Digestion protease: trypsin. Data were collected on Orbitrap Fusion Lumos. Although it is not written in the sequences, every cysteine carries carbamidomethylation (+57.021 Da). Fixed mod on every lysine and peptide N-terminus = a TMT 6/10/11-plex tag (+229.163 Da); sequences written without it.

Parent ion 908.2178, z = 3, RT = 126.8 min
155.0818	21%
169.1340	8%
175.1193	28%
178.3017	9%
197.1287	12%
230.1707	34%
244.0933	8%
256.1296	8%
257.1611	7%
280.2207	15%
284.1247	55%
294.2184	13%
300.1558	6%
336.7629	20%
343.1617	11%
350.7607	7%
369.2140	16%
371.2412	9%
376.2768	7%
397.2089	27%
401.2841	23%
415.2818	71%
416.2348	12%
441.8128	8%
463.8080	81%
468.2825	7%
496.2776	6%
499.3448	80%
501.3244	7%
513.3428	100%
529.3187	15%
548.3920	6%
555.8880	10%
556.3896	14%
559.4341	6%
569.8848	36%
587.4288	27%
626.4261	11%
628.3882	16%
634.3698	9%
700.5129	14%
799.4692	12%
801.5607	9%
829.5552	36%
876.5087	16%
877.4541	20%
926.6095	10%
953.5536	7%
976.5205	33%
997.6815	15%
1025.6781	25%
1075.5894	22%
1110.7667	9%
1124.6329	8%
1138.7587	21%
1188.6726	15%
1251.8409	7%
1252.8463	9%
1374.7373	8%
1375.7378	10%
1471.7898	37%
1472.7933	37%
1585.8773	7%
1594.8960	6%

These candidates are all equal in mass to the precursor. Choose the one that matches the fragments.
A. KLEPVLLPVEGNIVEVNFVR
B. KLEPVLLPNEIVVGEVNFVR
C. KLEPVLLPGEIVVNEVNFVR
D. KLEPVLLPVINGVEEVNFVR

Answer: C
Matched fragment ions of the b and y series: 18 for A, 18 for B, 22 for C and 18 for D.

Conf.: almost certain
Ions assigned:
| m/z | ion |
|---|---|
| 513.3428 | b5²⁺ |
| 463.8080 | b4²⁺ |
| 415.2818 | b3²⁺ |
| 284.1247 | internal PGE |
| 1472.7933 | y13 iso1 |
| 1471.7898 | y13 |
| 829.5552 | b3 |
| 569.8848 | b6²⁺ |
| 230.1707 | cleaved tag |
| 976.5205 | y8 |
| 175.1193 | y1 |
| 587.4288 | b1 |
| 397.2089 | internal LPGE |
| 1025.6781 | b5 |
| 1075.5894 | y9 |
| 155.0818 | internal PG |
| 1138.7587 | b6 |
| 877.4541 | y7 |
| 997.6815 | a5 |
| 1188.6726 | y10 |
| 700.5129 | b2 |
| 294.2184 | b1²⁺ |
| 197.1287 | internal PV |
| 626.4261 | b7²⁺ |
| 343.1617 | internal VNE |
| 1375.7378 | y12 iso1 |
| 926.6095 | b4 |
| 634.3698 | y5 |
| 1110.7667 | a6 |
| 801.5607 | a3 |
| 1252.8463 | b7 iso1 |
| 244.0933 | internal NE |
| 1374.7373 | y12 |
| 169.1340 | internal PV-CO |
| 350.7607 | b2²⁺ |
| 257.1611 | y2-NH3 |
| 1251.8409 | b7 |
| 300.1558 | internal GEI |
| 496.2776 | internal PGEIV |
| 559.4341 | a1 |